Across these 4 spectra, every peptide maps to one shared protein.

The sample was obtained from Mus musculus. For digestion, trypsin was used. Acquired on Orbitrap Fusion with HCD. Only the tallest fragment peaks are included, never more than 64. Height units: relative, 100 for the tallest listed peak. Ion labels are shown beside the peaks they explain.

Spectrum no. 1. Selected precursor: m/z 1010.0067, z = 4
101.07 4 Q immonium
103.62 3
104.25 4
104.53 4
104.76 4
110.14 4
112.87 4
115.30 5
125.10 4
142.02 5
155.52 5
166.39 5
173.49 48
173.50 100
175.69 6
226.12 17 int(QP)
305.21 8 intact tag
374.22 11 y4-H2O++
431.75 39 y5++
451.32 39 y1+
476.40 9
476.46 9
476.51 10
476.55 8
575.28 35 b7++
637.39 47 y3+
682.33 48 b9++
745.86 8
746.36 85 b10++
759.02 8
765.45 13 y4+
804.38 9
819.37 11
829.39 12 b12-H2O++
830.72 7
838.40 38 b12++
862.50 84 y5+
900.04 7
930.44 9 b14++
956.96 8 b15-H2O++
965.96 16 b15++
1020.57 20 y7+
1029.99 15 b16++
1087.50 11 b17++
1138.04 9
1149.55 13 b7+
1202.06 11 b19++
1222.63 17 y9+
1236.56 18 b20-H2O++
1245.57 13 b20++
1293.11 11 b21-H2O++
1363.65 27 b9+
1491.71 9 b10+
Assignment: [TMTpro]-REESPMDVDQPSPSAQDTQSIVISDGTPQGEK[TMTpro], probability 0.99

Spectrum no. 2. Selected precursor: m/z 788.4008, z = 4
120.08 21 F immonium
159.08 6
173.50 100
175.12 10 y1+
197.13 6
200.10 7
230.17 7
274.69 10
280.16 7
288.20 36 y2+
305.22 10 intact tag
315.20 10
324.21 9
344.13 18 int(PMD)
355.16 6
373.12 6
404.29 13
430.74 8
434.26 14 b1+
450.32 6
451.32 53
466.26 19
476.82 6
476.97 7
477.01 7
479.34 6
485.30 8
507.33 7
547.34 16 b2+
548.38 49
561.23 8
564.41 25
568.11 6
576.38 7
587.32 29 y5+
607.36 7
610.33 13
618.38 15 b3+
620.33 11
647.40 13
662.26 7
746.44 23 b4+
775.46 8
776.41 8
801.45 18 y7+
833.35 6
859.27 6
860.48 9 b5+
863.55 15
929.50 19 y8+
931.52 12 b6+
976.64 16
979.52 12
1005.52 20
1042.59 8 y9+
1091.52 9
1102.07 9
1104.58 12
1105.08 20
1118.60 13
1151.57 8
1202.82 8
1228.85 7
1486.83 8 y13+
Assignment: [TMTpro]-ELAQNASSDTPMDPVTFIQTLPSDLR, probability 0.99
Probably mixed in: [TMTpro]-VATAQDDITGDGTTSNVLIIGELLK[TMTpro] (4+, m/z 788.94): 451.32 y1+; 564.41 y2+; 647.40 b4+; 775.46 b5+; 863.55 y5+; 976.64 y6+; 1005.52 b7+; 1118.60 b8+

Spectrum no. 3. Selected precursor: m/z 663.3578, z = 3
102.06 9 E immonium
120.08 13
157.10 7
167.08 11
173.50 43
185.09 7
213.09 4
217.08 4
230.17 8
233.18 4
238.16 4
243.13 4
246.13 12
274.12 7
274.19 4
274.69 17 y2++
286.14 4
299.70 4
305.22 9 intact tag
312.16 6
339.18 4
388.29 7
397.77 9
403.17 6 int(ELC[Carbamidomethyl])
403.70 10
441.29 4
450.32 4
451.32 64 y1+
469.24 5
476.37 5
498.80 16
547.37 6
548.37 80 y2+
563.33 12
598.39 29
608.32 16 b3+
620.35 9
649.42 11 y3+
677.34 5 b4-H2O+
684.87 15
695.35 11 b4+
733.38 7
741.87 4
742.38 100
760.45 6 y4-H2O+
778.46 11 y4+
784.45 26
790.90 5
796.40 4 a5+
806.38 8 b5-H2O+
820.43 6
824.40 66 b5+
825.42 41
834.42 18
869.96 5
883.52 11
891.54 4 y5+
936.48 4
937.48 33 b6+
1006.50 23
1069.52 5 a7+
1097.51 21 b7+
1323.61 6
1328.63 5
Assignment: [TMTpro]-SSESELC[Carbamidomethyl]IETPK[TMTpro], probability 0.99

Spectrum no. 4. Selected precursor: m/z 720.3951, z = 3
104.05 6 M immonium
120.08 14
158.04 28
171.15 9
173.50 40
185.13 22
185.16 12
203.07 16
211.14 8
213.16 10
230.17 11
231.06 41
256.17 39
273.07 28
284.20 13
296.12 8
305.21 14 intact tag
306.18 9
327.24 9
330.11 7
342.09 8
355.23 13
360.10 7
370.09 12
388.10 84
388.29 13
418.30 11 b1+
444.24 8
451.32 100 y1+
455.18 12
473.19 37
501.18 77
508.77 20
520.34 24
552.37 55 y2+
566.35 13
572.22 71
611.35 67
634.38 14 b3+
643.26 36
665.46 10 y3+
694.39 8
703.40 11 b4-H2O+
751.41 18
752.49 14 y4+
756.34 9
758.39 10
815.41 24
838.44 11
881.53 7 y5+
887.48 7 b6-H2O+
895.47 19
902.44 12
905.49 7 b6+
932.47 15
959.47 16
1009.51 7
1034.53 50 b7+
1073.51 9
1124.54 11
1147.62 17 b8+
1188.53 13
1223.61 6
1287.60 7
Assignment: [TMTpro]-ISESPSEIMESLTK[TMTpro], probability 0.99

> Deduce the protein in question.
E3 ubiquitin-protein ligase HUWE1 (Huwe1, Q7TMY8).